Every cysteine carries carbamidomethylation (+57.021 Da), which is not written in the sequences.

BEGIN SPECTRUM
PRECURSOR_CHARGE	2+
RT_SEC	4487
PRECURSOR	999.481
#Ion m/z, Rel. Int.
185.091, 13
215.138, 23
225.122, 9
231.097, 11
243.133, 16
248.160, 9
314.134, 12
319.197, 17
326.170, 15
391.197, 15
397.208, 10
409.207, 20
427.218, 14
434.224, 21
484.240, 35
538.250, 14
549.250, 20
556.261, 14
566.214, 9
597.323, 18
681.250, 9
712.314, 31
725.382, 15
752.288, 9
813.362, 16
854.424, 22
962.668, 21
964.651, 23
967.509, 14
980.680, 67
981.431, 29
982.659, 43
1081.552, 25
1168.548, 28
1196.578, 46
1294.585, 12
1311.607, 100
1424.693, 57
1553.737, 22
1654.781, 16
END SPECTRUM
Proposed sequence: ELTTEIDN(deam)NIEQISSYK (prob. 85%); alternatively ELTTEIDNN(deam)IEQISSYK (prob. 10%)
The fragments leave the site open.
Mods: deamidation on N8 | Molecular formula: C85H136N20O35 | Calculated monoisotopic mass: 1996.9477 Da | Backbone bonds with an ion: 13 of 16 | Species: Homo sapiens | Measured neutral mass: 1996.947 Da | Residues the ladder does not order: E1-L2, S15-K17
Fragment ions under the best match:
mz,ion
215.138,a2
225.122,b2-H2O
231.097,int(TE)
243.133,b2
326.170,b3-H2O
397.208,y3
427.218,b4-H2O
484.240,y4
556.261,b5-H2O
597.323,y5
725.382,y6
854.424,y7
967.509,y8
1081.552,y9
1196.578,y10
1294.585,y11-NH3
1311.607,y11
1424.693,y12
1553.737,y13
1654.781,y14

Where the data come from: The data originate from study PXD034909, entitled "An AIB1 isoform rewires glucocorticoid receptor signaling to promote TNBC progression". Biological source: Homo sapiens. HEK-293T cells transfected with AIB1∆5 cDNA; anti-AIB1 immunoprecipitation, SDS elution, S-Trap Lys-C/trypsin digestion; nanoAcquity C18 150-min gradient, Orbitrap Fusion Lumos DDA with HCD. Recorded for this sample: strain: HEK-293T; material: cells; genotype: transient overexpression of murine AIB1 exon 5 skipped isoform (AIB1∆5); time: 24 h after transfection; treatment: pull-down with anti-AIB1 antibody; extract: AIB1 immunoprecipitate. The digest was prepared with trypsin. Instrument: Orbitrap Fusion Lumos; fragmentation: HCD.